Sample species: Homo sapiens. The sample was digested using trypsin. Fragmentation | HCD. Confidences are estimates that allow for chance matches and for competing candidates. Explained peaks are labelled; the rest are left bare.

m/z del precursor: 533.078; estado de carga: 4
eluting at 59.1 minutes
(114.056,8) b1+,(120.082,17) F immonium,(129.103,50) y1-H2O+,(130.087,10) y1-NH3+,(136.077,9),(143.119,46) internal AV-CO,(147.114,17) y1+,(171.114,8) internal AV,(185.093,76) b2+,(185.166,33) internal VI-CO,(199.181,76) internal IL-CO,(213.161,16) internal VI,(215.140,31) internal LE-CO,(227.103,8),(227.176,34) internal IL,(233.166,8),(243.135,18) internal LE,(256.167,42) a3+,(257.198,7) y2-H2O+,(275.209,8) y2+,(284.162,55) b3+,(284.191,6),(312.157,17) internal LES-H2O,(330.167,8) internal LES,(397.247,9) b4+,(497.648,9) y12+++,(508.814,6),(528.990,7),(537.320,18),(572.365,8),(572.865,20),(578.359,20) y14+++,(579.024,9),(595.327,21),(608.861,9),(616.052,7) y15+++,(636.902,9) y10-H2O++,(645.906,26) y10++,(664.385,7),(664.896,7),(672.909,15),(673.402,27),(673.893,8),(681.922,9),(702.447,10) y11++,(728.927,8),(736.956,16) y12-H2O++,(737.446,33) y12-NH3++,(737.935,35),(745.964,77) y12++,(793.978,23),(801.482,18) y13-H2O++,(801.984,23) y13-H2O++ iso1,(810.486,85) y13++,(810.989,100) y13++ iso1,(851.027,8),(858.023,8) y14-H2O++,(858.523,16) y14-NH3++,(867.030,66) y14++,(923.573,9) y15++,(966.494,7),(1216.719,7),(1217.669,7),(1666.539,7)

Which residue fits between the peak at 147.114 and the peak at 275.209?
The two peaks differ by 128.095; this matches lysine (K), residue mass 128.095.

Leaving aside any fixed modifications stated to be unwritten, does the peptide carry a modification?
Yes, the peptide bears acetylation on the N-terminus.

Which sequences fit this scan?
[+42.0106]-AAVILESIFLKRSQQKKK
Certainty: 0.99
Alternatives: none close

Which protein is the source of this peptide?
Tyrosine-protein kinase BTK (BTK, Q06187), residues 2 to 19.